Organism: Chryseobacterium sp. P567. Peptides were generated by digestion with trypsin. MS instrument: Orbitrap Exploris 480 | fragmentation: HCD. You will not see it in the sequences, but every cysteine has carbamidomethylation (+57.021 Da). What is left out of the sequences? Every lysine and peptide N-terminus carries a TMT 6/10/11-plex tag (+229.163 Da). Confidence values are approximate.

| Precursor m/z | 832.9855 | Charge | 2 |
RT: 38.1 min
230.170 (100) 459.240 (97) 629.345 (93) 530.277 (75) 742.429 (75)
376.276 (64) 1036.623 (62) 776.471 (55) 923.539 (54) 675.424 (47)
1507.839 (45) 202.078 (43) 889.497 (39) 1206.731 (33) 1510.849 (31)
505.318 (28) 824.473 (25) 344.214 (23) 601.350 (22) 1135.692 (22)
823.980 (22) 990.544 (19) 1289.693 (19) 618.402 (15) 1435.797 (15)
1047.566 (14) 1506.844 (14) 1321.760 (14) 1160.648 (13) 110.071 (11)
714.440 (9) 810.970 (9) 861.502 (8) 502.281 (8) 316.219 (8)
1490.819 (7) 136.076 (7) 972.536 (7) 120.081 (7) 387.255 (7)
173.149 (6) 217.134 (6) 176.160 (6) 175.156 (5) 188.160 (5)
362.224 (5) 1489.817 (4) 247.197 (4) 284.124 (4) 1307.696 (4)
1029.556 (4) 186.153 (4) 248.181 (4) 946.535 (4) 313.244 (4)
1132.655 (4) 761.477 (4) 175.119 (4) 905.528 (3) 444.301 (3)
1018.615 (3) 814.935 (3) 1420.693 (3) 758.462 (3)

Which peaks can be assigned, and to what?
376.276 y1 +K
505.318 y2 +E
618.402 y3 +L
675.424 y4 +G
776.471 y5 +T
923.539 y6 +F
1036.623 y7 +L
1135.692 y8 +V
1206.731 y9 +A
1321.760 y10 +D
344.214 b1 +N
459.240 b2 +D
530.277 b3 +A
629.345 b4 +V
742.429 b5 +L
889.497 b6 +F
990.544 b7 +T
1047.566 b8 +G
1160.648 b9 +L
1289.693 b10 +E
758.462 y5-H2O
905.528 y6-H2O
1018.615 y7-H2O
972.536 b7-H2O
1029.556 b8-H2O
316.219 a1
502.281 a3
601.350 a4
861.502 a6
1132.655 a9
823.980 p-H2O++
824.473 p-NH3++
120.081 F immonium
230.170 cleaved tag

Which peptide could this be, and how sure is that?
NDAVLFTGLEK
Certainty: very high, 99%